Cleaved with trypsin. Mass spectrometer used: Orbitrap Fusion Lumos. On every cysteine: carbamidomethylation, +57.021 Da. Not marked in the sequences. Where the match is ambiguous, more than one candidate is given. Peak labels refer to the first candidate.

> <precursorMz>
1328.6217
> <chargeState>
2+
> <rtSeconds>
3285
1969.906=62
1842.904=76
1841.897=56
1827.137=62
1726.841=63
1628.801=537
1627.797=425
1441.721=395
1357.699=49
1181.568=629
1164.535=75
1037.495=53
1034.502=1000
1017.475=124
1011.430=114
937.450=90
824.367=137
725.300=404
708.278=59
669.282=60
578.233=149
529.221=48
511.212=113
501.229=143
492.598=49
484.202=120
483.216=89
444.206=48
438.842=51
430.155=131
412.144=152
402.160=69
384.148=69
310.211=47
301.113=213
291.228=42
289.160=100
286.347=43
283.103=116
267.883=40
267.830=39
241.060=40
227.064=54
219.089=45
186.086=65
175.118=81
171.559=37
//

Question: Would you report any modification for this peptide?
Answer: No reportable modification.

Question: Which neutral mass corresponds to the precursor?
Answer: Applying (m/z − 1.00728) × 2 yields 2655.229 Da.

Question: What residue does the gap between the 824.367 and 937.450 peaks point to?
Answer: They sit 113.083 apart, and that matches leucine or isoleucine (L/I) (residue mass 113.084).

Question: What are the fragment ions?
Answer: {"1034.502": "y8", "1181.568": "y9", "1628.801": "y12+i", "1627.797": "y12", "725.300": "y5", "1441.721": "y11", "301.113": "internal DGQ", "412.144": "b4-H2O", "578.233": "y4", "501.229": "a5", "824.367": "y6", "430.155": "b4", "1017.475": "y8-NH3", "1011.430": "b10-H2O", "511.212": "b5-H2O", "289.160": "y2", "937.450": "y7", "175.118": "y1", "1164.535": "y9-NH3", "402.160": "a4", "186.086": "internal GQ", "669.282": "b7-H2O", "708.278": "y5-NH3", "227.064": "b2-H2O", "444.206": "internal TENV", "529.221": "b5", "310.211": "internal PLV"}

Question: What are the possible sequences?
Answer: EDGQVGTENVWLFFPLVFCENR
Confidence: high, 99%

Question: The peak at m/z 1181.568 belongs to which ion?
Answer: The signal at m/z 1181.568 corresponds to y9, namely the last 9 residues (FPLVFCENR), charge 1+.